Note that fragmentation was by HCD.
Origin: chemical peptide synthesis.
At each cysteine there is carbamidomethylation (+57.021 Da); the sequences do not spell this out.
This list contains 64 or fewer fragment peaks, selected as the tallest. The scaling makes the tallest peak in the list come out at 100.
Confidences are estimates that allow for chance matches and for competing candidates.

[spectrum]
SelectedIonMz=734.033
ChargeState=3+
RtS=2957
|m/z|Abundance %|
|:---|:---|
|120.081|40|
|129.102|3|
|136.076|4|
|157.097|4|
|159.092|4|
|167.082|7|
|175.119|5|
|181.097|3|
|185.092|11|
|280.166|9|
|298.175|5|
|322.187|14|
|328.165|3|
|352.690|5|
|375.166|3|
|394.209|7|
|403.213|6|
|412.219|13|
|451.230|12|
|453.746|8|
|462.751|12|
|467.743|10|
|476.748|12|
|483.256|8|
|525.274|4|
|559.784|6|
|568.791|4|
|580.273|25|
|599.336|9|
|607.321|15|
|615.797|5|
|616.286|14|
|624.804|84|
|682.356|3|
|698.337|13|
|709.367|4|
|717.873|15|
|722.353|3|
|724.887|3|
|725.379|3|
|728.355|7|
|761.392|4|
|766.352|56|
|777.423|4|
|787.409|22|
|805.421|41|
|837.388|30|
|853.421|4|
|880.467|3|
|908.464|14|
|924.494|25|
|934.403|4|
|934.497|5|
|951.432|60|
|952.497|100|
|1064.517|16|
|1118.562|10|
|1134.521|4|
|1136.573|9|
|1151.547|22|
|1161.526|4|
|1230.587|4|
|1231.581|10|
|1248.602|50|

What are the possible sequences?
1) VTRSYPTFPSLNAWEEFR (confidence 0.99)

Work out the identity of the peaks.
175.119 [y1] | 322.187 [y2] | 451.230 [y3] | 580.273 [y4] | 766.352 [y5] | 837.388 [y6] | 951.432 [y7] | 1064.517 [y8] | 1151.547 [y9] | 1248.602 [y10] | 624.804 [y10++] | 698.337 [y11++] | 607.321 [b5] | 352.690 [b6++] | 805.421 [b7] | 403.213 [b7++] | 952.497 [b8] | 476.748 [b8++] | 525.274 [b9++] | 1136.573 [b10] | 568.791 [b10++] | 682.356 [b12++] | 717.873 [b13++] | 375.166 [y5-NH3++] | 934.403 [y7-NH3] | 1134.521 [y9-NH3] | 1230.587 [y10-H2O] | 1231.581 [y10-NH3] | 615.797 [y10-H2O++] | 616.286 [y10-NH3++] | 787.409 [b7-H2O] | 394.209 [b7-H2O++] | 467.743 [b8-H2O++] | 1118.562 [b10-H2O] | 559.784 [b10-H2O++] | 709.367 [b13-NH3++] | 777.423 [a7] | 924.494 [a8] | 728.355 [parent-NH3+++] | 157.097 [internal PS-CO] | 167.082 [internal PS-H2O] | 185.092 [internal PS] | 280.166 [internal PSL-H2O] | 298.175 [internal PSL] | 412.219 [internal PSLN] | 483.256 [internal PSLNA] | 120.081 [F immonium] | 136.076 [Y immonium] | 159.092 [W immonium]

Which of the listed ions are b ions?
b5, b6, b7, b8, b9, b10, b12 and b13.

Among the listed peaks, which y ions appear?
y1, y2, y3, y4, y5, y6, y7, y8, y9, y10 and y11.